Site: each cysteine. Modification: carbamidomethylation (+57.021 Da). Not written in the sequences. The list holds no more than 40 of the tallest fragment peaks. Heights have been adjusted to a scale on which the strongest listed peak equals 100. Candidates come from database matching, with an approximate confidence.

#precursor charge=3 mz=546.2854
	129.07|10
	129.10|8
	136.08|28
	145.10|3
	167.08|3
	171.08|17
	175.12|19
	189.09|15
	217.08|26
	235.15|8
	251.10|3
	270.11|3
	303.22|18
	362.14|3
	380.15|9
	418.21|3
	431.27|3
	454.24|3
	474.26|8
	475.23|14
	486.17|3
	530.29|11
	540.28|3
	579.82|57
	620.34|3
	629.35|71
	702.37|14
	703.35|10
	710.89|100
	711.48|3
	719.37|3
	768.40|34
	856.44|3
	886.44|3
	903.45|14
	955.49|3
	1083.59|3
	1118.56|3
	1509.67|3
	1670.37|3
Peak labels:
* 175.12 = y_1
* 303.22 = y_2
* 719.37 = y_6
* 903.45 = y_8
* 530.29 = y_9 2+
* 579.82 = y_10 2+
* 629.35 = y_11 2+
* 710.89 = y_12 2+
* 474.26 = y_12 3+
* 768.40 = y_13 2+
* 217.08 = b_2
* 380.15 = b_3
* 886.44 = y_8-NH3
* 702.37 = y_12-NH3 2+
* 362.14 = b_3-H2O
* 189.09 = a_2
* 540.28 = precursor-H2O 3+
* 136.08 = Imm-Y
ID: TDYVVRPSTGEEKR - 99%
PTMs: none
Explained intensity: 80%
Bonds covered: 9 of 13
Stretches of unproven order: P7-S8, T9-E12

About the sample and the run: The sample material stems from Homo sapiens. The protease used was trypsin. Peptides were fragmented with HCD.